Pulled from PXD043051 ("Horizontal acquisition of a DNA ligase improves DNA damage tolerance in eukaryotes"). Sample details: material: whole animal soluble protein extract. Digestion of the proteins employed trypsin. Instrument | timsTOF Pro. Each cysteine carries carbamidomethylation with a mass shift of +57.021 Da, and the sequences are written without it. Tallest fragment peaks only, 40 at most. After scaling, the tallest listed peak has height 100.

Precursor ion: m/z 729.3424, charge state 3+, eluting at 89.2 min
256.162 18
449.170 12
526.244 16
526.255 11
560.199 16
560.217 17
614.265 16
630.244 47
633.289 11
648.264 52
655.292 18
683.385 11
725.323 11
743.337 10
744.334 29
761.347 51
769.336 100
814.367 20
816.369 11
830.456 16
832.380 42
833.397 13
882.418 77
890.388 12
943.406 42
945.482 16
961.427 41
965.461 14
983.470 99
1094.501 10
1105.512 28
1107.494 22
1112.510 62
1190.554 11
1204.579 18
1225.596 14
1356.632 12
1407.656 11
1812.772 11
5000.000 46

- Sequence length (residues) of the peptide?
  Length: 19 residues.

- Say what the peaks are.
  526.26 (y4), 655.29 (y5), 769.34 (y6), 882.42 (y7), 983.47 (y8), 1112.51 (y9), 1225.60 (y10), 648.26 (b6), 761.35 (b7), 832.38 (b8), 961.43 (b9), 965.46 (y8-H2O), 1094.50 (y9-H2O), 1407.66 (y12-H2O), 560.20 (b5-NH3), 743.34 (b7-H2O), 814.37 (b8-H2O), 449.17 (internal AFDD)

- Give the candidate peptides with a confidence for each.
  QAFDDAIAELETLNEDTYK
Certainty: firm
Also possible: none

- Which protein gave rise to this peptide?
  14-3-3 protein epsilon (EDS130_LOCUS43779, A0A815UI72, Adineta ricciae), residues 461 to 479; the same sequence is also encoded elsewhere (other genes: 2).